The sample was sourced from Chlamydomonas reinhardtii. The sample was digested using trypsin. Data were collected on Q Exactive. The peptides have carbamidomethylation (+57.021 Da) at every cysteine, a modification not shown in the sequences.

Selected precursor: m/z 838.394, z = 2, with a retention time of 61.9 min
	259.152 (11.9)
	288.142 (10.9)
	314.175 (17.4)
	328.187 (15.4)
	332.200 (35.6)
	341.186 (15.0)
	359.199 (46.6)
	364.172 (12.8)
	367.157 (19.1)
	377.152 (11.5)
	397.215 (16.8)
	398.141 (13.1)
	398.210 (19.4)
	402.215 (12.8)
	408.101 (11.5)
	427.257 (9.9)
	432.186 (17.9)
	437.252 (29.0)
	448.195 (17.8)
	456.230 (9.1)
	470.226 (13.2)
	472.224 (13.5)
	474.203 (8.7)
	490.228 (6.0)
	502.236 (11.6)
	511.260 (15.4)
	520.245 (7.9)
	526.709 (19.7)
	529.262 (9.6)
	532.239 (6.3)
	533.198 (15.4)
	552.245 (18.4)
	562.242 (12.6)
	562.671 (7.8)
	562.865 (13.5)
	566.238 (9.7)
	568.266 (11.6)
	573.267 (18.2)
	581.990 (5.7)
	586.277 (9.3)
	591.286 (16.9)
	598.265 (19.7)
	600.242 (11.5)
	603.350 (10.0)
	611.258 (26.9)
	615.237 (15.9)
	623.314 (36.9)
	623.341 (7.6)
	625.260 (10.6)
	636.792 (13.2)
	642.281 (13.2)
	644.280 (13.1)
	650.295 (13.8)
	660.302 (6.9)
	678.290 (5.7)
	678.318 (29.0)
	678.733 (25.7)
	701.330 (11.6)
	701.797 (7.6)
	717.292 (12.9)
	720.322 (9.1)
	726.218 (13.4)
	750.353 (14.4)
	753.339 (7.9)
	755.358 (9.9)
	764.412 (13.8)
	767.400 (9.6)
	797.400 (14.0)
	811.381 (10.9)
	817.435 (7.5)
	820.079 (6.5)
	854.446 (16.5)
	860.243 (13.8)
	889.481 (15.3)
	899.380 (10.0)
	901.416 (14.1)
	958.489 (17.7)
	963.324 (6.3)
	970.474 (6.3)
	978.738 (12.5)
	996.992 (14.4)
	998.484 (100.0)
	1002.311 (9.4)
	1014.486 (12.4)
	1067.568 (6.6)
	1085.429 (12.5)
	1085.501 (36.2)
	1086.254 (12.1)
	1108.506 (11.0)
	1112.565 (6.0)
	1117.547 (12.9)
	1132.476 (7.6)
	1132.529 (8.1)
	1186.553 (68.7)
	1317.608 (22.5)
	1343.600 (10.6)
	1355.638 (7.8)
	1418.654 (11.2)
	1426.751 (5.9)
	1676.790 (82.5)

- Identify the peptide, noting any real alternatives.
  SAVTMTSPFMDAYVR
Est. probability: 0.99

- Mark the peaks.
  m/z 341.186: b4-H2O
m/z 359.199: b4
m/z 437.252: y3
m/z 472.224: b5-H2O
m/z 490.228: b5
m/z 573.267: b6-H2O
m/z 591.286: b6
m/z 623.314: y5
m/z 650.295: y11-H2O^2
m/z 660.302: b7-H2O
m/z 678.318: b7
m/z 750.353: y13-H2O^2
m/z 901.416: y7
m/z 998.484: y8
m/z 1085.501: y9
m/z 1186.553: y10
m/z 1317.608: y11
m/z 1418.654: y12

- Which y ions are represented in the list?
  y3, y5, y7, y8, y9, y10, y11 and y12.

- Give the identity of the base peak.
  Ion: y8. m/z: 998.484. Corresponds to the last 8 residues (PFMDAYVR), charge 1+.

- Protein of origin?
  Malate synthase (MS1, Q6X898), residues 300 to 314.